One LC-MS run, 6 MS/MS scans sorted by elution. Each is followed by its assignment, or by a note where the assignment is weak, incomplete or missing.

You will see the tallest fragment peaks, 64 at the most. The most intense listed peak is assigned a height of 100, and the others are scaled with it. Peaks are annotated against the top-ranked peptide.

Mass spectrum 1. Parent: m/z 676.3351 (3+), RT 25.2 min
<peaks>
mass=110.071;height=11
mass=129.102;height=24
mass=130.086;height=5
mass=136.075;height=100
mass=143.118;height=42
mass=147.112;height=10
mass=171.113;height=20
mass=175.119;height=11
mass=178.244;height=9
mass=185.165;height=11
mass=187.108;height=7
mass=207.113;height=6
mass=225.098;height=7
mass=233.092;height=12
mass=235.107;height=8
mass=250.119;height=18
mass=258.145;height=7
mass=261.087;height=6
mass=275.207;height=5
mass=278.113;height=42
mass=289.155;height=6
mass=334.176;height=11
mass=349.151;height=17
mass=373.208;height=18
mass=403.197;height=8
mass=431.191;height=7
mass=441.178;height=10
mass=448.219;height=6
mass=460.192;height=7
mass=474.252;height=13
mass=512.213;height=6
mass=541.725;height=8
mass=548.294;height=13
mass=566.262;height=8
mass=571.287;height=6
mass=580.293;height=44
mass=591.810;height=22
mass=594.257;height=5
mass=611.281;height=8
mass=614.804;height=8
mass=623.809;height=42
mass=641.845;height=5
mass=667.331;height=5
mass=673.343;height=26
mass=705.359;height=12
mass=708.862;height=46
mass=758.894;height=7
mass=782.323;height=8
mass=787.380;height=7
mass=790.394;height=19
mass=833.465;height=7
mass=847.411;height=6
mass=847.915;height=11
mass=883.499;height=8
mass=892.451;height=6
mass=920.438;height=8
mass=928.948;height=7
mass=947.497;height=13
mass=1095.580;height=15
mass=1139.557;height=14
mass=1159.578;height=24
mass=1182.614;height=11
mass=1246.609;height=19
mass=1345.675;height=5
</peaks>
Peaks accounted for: y1 +K = 147.112; y3 +PE = 373.208; y3^2 = 187.108; y6 +GM(ox)K = 705.359; y8 +GK(cam) = 947.497; y8^2 = 474.252; y10 +PD = 1159.578; y10^2 = 580.293; y11 +S = 1246.609; y11^2 = 623.809; y12 +V = 1345.675; y12^2 = 673.343; y13^2 +A = 708.862; y14^2 +Y = 790.394; y15^2 +N = 847.411; y16^2 +Y = 928.948; b2 +GL = 171.113; b3 +Y = 334.176; b4 +N = 448.219; b5 +Y = 611.281; y1-H2O = 129.102; y1-NH3 = 130.086; y2-H2O = 258.145; y8-CH4SO = 883.499; y10-CH4SO = 1095.580; y10-CH4SO^2 = 548.294; y10-H2O^2 = 571.287; y11-CH4SO = 1182.614; y11-CH4SO^2 = 591.810; y11-H2O^2 = 614.804; y16-NH3^2 = 920.438; b4-NH3 = 431.191; b5-NH3 = 594.257; a2 = 143.118; internal YA-CO = 207.113; internal YA = 235.107; internal YN-CO = 250.119; internal YN = 278.113; internal NYA = 349.151; internal YNY = 441.178; internal YNYA = 512.213; imm(Y) = 136.075; y15^2 13C = 847.915
Potential peptides:
  GLYNYAVSPDGK(cam)GM(ox)KPEK (55%)
  GLYNYAVSPDGKGM(ox)K(cam)PEK (15%)

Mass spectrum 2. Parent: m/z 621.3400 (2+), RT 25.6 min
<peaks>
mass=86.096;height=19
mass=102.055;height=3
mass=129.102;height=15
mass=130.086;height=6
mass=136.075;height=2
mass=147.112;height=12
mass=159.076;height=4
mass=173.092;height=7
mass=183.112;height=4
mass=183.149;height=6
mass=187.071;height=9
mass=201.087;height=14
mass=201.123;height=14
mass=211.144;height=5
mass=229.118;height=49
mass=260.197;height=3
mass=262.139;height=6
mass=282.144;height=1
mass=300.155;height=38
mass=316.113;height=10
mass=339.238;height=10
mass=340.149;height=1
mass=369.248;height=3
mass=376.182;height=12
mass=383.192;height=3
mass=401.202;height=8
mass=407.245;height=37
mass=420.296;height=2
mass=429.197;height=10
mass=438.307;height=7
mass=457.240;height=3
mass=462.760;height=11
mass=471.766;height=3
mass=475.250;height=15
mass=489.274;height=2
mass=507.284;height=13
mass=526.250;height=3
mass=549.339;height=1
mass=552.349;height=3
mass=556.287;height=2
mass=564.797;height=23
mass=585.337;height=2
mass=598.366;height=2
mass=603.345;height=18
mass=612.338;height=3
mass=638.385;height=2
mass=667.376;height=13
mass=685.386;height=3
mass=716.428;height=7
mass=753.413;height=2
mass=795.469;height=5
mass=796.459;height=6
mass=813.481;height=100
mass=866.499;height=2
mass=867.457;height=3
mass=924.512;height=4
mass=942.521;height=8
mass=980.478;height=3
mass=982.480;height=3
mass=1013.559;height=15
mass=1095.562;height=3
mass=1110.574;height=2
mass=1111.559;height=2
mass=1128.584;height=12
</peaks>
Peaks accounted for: y1 +K = 147.112; y2 +D = 262.139; y3 +N = 376.182; y4 +V = 475.250; y5 +K = 603.345; y6 +I = 716.428; y7 +P = 813.481; y7^2 = 407.245; y8 +E = 942.521; y8^2 = 471.766; y9 +A = 1013.559; y9^2 = 507.284; y10 +D = 1128.584; y10^2 = 564.797; b2 +ID = 229.118; b3 +A = 300.155; b4 +E = 429.197; b5 +P = 526.250; b8 +IKV = 866.499; b10 +ND = 1095.562; y1-H2O = 129.102; y1-NH3 = 130.086; y4-H2O = 457.240; y5-H2O = 585.337; y7-H2O = 795.469; y7-NH3 = 796.459; y8-H2O = 924.512; y8-H2O^2 = 462.760; y10-H2O = 1110.574; y10-NH3 = 1111.559; y10-NH3^2 = 556.287; b3-H2O = 282.144; a2 = 201.123; a4 = 401.202; p-H2O^2 = 612.338; internal DA-CO = 159.076; internal AE-CO = 173.092; internal PI-CO = 183.149; internal DA = 187.071; internal AE = 201.087; internal PI = 211.144; internal DAE = 316.113; internal PIK = 339.238; internal PIKV = 438.307; internal PIKVN = 552.349; internal PIKVND = 667.376; imm(L/I) = 86.096; imm(E) = 102.055
Potential peptides:
  IDAEPIKVNDK (99%)
Mods: none; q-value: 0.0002; Cleavage: one end was not made by the enzyme

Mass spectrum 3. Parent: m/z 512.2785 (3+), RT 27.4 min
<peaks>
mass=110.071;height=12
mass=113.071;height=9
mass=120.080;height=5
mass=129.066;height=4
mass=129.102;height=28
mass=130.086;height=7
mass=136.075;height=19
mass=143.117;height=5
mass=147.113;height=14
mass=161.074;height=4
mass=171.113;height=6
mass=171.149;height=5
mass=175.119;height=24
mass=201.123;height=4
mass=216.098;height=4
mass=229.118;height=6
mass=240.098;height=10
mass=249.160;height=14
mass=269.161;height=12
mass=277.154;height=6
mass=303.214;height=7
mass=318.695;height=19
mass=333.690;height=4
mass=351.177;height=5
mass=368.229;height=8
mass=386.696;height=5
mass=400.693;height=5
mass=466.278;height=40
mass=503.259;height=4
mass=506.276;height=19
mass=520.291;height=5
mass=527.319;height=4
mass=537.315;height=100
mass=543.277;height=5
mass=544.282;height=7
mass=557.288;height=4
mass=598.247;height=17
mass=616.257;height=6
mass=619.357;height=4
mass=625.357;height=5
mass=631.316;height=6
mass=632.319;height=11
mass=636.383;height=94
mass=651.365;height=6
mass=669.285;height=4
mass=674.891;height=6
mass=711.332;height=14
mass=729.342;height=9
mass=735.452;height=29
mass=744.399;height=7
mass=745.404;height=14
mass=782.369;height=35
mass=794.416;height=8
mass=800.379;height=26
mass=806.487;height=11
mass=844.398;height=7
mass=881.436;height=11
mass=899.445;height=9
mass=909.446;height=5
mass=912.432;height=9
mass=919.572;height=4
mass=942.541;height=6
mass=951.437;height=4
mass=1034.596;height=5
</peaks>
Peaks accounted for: y1 +R = 175.119; y2 +K = 303.214; y3 +Y = 466.278; y4 +A = 537.315; y4^2 = 269.161; y5 +V = 636.383; y5^2 = 318.695; y6 +V = 735.452; y6^2 = 368.229; y7 +A = 806.487; y8 +L = 919.572; y9 +D = 1034.596; b5 = 616.257; b6 +L = 729.342; b7 +A = 800.379; b7^2 = 400.693; b8 +V = 899.445; y4-NH3 = 520.291; y5-NH3 = 619.357; b2-H2O = 240.098; b5-H2O = 598.247; b6-H2O = 711.332; b7-H2O = 782.369; b8-H2O = 881.436; p-H2O^3 = 506.276; internal AV-CO = 143.117; internal AV = 171.113; internal DL-CO = 201.123; internal DL = 229.118; imm(Y) = 136.075
Potential peptides:
  (ac)-SQDKDLAVVAYKR (90%)
Mods: acetylation on the N-terminus; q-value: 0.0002

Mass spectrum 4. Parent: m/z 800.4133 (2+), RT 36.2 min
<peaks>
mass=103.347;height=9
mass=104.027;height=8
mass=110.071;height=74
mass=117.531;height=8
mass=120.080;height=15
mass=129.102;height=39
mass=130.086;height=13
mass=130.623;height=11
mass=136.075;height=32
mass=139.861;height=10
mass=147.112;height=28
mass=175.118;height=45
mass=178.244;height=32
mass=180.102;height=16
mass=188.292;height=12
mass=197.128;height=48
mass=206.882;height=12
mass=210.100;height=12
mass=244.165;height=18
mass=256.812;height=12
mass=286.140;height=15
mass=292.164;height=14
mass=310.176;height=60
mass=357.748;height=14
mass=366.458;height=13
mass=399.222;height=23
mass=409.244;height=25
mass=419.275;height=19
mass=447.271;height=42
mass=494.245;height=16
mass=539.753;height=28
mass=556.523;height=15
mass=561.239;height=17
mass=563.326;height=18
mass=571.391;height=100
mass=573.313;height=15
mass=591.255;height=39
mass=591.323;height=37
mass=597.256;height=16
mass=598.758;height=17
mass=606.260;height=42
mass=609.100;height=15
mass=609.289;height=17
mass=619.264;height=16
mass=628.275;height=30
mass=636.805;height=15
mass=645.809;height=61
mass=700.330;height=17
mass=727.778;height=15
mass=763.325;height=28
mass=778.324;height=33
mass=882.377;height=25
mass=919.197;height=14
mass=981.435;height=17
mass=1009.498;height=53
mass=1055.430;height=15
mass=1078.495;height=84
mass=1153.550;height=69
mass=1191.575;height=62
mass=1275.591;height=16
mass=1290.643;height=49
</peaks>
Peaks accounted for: y1 +K = 147.112; y2 +Y = 310.176; y3 +V = 409.244; y8 = 1009.498; y10 +GS = 1153.550; y11^2 +H = 645.809; b2 +(+26)-LG = 197.128; b4 +IH = 447.271; b6 +GS = 591.323; b10 = 1078.495; b10^2 = 539.753; b11 +L = 1191.575; b12 +V = 1290.643; y1-H2O = 129.102; y1-NH3 = 130.086; y2-H2O = 292.164; y11-H2O^2 = 636.805; b6-H2O = 573.313; a4 = 419.275; a6 = 563.326; internal SPT = 286.140; internal PTC(cam)ELV = 700.330; imm(H) = 110.071; imm(Y) = 136.075
Potential peptides:
  (+26)-LGIHGSPTC(cam)ELVYK (85%)
Mods: an acetaldehyde adduct on the N-terminus and carbamidomethylation on C9; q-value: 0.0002

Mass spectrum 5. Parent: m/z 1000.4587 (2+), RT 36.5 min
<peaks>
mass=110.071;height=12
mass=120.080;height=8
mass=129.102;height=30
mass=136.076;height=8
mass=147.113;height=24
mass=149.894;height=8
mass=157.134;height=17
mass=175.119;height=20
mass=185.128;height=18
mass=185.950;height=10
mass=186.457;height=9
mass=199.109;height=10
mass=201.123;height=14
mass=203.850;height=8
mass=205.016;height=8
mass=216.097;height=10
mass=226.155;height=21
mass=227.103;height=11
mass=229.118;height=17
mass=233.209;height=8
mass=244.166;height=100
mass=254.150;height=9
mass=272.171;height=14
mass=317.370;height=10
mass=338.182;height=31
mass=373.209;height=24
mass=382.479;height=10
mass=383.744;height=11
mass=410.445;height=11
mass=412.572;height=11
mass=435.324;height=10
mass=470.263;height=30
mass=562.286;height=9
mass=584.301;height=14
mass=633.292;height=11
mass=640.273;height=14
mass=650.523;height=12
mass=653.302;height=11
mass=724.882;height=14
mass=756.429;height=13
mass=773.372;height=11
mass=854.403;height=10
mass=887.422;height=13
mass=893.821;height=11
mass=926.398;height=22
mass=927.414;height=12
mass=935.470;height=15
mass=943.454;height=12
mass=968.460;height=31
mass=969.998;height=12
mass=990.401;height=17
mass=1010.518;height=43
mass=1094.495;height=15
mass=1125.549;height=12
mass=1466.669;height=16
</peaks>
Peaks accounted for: y1 +K = 147.113; y2 +P = 244.166; y3 +E = 373.209; y4 +P = 470.263; y5 +N = 584.301; y9 = 1010.518; y10 +D = 1125.549; b2 +DL = 229.118; b9 = 990.401; b17^2 = 927.414; y1-H2O = 129.102; y2-H2O = 226.155; b9-CH4SO = 926.398; a2 = 201.123; p-CH4SO^2 = 968.460; imm(H) = 110.071; imm(F) = 120.080
Potential peptides:
  DLASM(ox)GHFDPE(me)SVNPEPK (80%)

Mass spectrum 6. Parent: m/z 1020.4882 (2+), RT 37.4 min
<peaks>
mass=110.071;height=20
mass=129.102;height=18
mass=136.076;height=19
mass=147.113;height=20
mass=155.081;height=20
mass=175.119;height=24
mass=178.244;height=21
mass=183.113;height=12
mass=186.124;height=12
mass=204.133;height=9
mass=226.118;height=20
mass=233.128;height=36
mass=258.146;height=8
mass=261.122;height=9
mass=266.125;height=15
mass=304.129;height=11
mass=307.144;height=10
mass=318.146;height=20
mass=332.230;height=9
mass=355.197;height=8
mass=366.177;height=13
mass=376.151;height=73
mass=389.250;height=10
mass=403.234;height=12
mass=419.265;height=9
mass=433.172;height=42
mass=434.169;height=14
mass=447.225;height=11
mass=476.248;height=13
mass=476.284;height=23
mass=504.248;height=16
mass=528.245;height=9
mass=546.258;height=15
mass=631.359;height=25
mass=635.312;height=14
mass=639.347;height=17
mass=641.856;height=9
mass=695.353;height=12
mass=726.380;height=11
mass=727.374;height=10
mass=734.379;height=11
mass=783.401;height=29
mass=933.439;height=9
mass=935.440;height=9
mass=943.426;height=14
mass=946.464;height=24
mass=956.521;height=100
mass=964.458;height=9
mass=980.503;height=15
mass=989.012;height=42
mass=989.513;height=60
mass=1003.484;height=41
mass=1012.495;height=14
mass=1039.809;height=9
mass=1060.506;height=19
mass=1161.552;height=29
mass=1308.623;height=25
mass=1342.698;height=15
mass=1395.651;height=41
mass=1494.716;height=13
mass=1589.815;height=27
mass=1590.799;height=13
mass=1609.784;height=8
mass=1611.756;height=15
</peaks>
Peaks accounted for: y1 +K = 147.113; y2 +K(cam) = 332.230; y3 +G = 389.250; y4 +S = 476.284; y5 +Y = 639.347; y6 +S = 726.380; y7 +G = 783.401; y8 +Y = 946.464; y9 +N = 1060.506; y10 +T = 1161.552; y11 +F = 1308.623; y12 +S = 1395.651; y13 +V = 1494.716; y16^2 +PYD = 935.440; b5 = 546.258; y1-H2O = 129.102; b5-H2O = 528.245; internal GPY = 318.146; internal PYD = 376.151; internal GPYD = 433.172; imm(Y) = 136.076
Potential peptides:
  IGPYDVSFTNYGSYSGK(cam)K (70%)

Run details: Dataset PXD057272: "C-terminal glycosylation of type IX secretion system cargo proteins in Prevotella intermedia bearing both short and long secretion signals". Organism: Prevotella intermedia ATCC 25611 = DSM 20706. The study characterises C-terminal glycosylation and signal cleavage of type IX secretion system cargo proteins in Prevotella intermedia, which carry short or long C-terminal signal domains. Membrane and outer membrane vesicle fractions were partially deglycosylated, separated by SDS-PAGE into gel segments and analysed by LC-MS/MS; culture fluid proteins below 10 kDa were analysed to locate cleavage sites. Sample details: strain: ATCC 25611; medium: brain-heart infusion and tryptic soy broth with hemin, vitamin K and cysteine; time: 24 h growth. The proteins had been digested by trypsin. MS used: Orbitrap Fusion Lumos.